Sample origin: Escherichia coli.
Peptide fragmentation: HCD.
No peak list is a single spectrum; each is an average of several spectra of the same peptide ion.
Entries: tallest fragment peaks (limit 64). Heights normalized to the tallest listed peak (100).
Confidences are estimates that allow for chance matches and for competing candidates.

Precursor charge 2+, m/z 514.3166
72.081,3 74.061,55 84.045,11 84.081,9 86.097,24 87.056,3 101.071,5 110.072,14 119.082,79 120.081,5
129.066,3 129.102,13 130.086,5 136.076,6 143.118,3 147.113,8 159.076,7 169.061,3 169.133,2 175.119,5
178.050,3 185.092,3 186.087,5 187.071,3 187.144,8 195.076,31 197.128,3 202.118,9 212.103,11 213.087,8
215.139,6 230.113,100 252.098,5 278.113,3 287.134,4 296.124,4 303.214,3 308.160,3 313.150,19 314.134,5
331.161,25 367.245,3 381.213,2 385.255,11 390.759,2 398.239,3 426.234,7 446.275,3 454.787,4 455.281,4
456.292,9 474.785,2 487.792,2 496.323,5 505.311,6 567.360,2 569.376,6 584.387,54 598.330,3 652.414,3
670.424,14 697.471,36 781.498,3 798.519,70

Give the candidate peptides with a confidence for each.
TQTLAPLRK [high, 99%]

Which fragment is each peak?
230.113 b2, 798.519 y7, 74.061 a1, 584.387 y5, 697.471 y6, 331.161 b3, 86.097 Imm-L/I, 313.150 b3-H2O, 129.102 y1-H2O, 84.045 Imm-Q-NH3, 212.103 b2-H2O, 202.118 a2, 84.081 Imm-K-NH3, 213.087 b2-NH3, 147.113 y1, 187.144 int TL-CO, 426.234 b4-H2O, 215.139 int TL, 505.311 precursor-H2O^2, 101.071 Imm-Q, 496.323 y4-NH3, 314.134 b3-NH3, 130.086 y1-NH3, 455.281 y8-NH3^2, 454.787 y8-H2O^2, 367.245 int PLR, 197.128 int TL-H2O, 303.214 y2, 781.498 y7-NH3, 390.759 y7-H2O^2, 567.360 y5-NH3

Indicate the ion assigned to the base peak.
The ion b2 gives the peak at m/z 230.113; it corresponds to the first 2 residues (TQ), charge 1+.

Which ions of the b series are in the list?
b2 and b3.

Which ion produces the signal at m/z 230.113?
m/z 230.113 is b2: the first 2 residues (TQ), charge 1+.